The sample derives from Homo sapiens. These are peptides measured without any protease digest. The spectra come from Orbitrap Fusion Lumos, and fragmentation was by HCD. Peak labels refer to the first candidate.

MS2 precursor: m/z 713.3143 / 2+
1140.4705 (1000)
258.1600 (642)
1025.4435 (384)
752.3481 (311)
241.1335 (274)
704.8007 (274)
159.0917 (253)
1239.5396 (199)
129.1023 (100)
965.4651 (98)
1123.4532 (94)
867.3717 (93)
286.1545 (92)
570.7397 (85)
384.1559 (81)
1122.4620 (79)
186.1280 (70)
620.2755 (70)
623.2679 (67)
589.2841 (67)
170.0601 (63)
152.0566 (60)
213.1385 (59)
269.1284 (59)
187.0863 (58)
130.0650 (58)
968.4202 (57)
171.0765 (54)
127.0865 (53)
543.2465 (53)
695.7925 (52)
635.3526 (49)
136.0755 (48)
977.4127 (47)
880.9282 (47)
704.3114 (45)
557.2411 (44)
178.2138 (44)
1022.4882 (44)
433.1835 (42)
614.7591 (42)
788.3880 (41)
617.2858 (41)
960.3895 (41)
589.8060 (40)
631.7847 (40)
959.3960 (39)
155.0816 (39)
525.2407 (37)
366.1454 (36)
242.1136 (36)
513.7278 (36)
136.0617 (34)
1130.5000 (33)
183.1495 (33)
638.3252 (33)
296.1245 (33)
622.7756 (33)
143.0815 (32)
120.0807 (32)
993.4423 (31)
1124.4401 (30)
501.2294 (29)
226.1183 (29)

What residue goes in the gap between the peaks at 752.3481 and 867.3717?
It works out to 115.0236, which fits aspartate (D) (residue mass 115.0269).

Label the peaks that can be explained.
1140.4705 (y9), 258.1600 (a2), 1025.4435 (y8), 752.3481 (y5), 704.8007 (p-NH3++), 159.0917 (imm W), 1239.5396 (y10), 1123.4532 (y9-NH3), 867.3717 (y6), 286.1545 (b2), 570.7397 (y9++), 1122.4620 (y9-H2O), 620.2755 (y10++), 589.2841 (y4), 968.4202 (y7), 136.0755 (imm Y), 704.3114 (p-H2O++), 557.2411 (b9-NH3++), 433.1835 (y3), 1130.5000 (b9), 296.1245 (y2), 622.7756 (b10++), 993.4423 (b8)

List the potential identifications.
WVDGTDYRHNY (high, 99%)

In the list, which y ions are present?
y2, y3, y4, y5, y6, y7, y8, y9 and y10.

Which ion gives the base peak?
Peak at m/z 1140.4705, assigned y9: the last 9 residues (DGTDYRHNY), charge 1+.